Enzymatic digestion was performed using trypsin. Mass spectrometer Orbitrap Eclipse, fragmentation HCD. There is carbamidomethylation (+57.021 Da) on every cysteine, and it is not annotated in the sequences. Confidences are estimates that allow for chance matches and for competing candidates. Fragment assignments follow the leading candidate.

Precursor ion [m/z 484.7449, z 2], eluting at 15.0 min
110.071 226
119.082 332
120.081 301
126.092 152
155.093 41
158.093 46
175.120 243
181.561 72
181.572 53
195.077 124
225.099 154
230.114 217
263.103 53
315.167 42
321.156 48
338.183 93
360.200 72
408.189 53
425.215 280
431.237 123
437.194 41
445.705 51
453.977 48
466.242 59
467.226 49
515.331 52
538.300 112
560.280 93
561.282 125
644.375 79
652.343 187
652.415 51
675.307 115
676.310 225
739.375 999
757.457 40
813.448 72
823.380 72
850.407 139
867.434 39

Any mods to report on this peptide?
No, nothing to report.

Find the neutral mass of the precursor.
967.475 Da, from (m/z − 1.00728) × 2.

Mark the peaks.
158.093  y1-NH3+
175.120  y1+
230.114  b2+
315.167  SNL internal
321.156  y2-NH3+
338.183  y2+
408.189  y3-NH3+
425.215  y3+
538.300  y4+
652.343  y5+
739.375  y6+
850.407  y7-NH3+
867.434  y7+

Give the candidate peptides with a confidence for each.
TQSNLSYR (0.99)
Likely interfering peptide: GSFDEAANR (2+), giving y3+ 360.200, y4+ 431.237, y5+ 560.280, y6+ 675.307